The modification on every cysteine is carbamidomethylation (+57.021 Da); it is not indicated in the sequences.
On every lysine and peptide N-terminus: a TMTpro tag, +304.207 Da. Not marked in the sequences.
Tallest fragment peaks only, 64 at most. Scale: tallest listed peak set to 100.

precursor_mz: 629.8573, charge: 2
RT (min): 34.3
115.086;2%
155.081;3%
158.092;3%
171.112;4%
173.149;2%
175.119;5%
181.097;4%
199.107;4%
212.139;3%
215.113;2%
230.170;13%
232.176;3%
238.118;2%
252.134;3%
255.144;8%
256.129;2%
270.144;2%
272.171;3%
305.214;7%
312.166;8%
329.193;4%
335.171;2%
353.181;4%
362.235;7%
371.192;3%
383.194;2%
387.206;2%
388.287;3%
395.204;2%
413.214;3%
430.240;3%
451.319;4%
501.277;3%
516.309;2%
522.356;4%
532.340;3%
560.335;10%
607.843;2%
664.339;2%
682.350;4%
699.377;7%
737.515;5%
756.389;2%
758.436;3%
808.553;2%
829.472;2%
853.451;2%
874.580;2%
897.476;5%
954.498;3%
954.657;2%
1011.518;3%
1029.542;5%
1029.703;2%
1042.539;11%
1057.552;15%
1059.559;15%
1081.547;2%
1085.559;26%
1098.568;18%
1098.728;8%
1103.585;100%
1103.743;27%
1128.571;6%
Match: GPTPTATGPR
Confidence in the match: secure
Close rivals: none close
Chemical formula: C48[13C]7H92N14[15N]2O17 | Calculated mass: 1257.7002 Da | Share of listed intensity explained: 21% | Bond coverage: 7 of 9 | Source protein: MAP7 domain-containing protein 1 (Map7d1, A2AJI0) | Position in protein: 97-106 | Neutral mass: 1257.700 Da | Order not fixed by the main ion series: P2-T3, P4-T5
Peak identities: 175.119 [y1], 272.171 [y2], 329.193 [y3], 430.240 [y4], 501.277 [y5], 699.377 [y7], 897.476 [y9], 362.235 [b1], 560.335 [b3], 758.436 [b5], 829.472 [b6], 158.092 [y1-NH3], 255.144 [y2-NH3], 312.166 [y3-NH3], 413.214 [y4-NH3], 682.350 [y7-NH3], 532.340 [a3], 305.214 [tag ion]

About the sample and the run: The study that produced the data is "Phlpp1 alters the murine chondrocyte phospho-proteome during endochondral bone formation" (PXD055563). The sample derives from Mus musculus. Recorded for this sample: material: chondrocytes; extract: total protein (unenriched); fraction: 10. Enzyme used for proteolysis: trypsin. Run on Orbitrap Fusion Lumos.